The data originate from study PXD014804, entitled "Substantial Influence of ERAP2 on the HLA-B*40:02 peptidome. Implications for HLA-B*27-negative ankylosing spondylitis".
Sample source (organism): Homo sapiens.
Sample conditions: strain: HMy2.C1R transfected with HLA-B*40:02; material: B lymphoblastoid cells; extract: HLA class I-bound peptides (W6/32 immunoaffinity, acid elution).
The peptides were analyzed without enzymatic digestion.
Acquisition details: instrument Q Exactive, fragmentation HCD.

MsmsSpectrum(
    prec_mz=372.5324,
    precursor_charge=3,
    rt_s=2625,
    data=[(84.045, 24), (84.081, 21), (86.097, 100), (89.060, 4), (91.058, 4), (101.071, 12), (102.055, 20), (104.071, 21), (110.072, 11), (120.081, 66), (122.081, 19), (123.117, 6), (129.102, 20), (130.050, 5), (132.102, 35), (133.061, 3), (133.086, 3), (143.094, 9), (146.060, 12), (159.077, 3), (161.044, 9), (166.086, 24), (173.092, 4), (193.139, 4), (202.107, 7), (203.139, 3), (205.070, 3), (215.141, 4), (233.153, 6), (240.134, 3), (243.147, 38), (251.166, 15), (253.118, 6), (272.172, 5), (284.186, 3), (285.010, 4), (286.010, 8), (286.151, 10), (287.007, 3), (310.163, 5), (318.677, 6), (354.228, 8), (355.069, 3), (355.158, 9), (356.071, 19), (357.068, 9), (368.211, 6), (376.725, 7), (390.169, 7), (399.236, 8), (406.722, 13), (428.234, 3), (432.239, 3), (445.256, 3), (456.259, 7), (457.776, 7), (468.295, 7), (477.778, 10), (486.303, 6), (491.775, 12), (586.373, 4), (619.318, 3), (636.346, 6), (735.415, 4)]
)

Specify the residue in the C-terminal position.
Phenylalanine (F)

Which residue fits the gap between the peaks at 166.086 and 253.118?
The separation is 87.032, consistent with serine (S) at residue mass 87.032.

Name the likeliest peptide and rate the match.
KEHLQVQSF, secure

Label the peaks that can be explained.
84.045 imm. E-H2O, 84.081 imm. K-NH3, 86.097 imm. L/I, 101.071 imm. Q, 102.055 imm. E, 110.072 imm. H, 120.081 imm. F, 166.086 y1, 240.134 b2-H2O, 253.118 y2, 310.163 b5-NH3++, 318.677 b5++, 368.211 b6++, 432.239 b7++, 619.318 b5-NH3, 636.346 b5, 735.415 b6

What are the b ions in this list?
b5, b6 and b7.

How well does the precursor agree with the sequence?
The computed m/z is 372.5330; the error is therefore -1.6 ppm.